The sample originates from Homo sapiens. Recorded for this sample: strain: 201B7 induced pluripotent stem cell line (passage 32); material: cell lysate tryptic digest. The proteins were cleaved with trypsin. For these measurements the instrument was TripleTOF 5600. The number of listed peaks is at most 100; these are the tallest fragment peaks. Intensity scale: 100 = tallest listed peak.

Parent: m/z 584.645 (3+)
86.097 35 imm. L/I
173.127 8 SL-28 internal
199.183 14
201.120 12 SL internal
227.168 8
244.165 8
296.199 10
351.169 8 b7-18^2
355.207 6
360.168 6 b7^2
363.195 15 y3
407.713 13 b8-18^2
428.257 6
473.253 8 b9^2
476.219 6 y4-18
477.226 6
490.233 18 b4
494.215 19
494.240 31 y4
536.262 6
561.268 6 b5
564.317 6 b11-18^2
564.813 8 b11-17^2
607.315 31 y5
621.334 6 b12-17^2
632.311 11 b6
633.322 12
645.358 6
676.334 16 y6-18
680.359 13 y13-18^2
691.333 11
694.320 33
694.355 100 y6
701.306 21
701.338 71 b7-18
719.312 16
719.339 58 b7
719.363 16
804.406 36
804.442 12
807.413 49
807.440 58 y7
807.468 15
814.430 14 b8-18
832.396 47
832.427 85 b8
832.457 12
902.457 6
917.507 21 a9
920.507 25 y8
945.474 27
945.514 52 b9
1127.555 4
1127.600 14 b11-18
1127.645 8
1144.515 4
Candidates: {"RFADAASLLLSLMTSR": "99%"}
Elemental formula: C76H130N22O23S; Monoisotopic mass: 1750.9400 Da; Backbone bonds with an ion: 10 of 15; Order not shown by the fragments: R1-D4, T14-R16